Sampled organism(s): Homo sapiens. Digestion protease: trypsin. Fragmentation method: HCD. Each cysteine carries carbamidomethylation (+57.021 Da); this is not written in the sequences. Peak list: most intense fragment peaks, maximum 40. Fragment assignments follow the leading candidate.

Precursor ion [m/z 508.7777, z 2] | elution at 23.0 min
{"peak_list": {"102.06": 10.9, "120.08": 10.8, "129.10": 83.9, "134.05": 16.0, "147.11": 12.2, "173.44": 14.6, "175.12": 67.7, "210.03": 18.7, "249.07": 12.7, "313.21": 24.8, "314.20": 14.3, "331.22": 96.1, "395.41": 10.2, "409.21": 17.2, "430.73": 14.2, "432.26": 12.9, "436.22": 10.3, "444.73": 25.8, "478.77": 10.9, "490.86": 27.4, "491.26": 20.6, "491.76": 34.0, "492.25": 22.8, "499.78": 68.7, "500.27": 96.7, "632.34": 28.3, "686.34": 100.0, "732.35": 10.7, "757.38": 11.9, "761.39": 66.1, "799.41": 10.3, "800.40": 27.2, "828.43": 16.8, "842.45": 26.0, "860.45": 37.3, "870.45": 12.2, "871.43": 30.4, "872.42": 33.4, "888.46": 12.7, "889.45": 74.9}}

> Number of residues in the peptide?
It has 8 residues.

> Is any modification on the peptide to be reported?
Modifications to report: none.

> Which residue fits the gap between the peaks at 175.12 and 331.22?
That is a gap of 156.10, so it matches arginine (R) (residue mass 156.10).

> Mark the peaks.
175.12 is y1+, 331.22 is y2+, 409.21 is y6++, 888.46 is y7+, 444.73 is y7++, 686.34 is b6+, 842.45 is b7+, 313.21 is y2-H2O+, 314.20 is y2-NH3+, 799.41 is y6-H2O+, 800.40 is y6-NH3+, 870.45 is y7-H2O+, 871.43 is y7-NH3+, 436.22 is y7-NH3++, 499.78 is precursor-H2O++, 500.27 is precursor-NH3++, 102.06 is immonium E

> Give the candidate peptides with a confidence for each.
KAEELDRR
Chance of being right: 0.98

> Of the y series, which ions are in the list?
y1, y2, y6 and y7.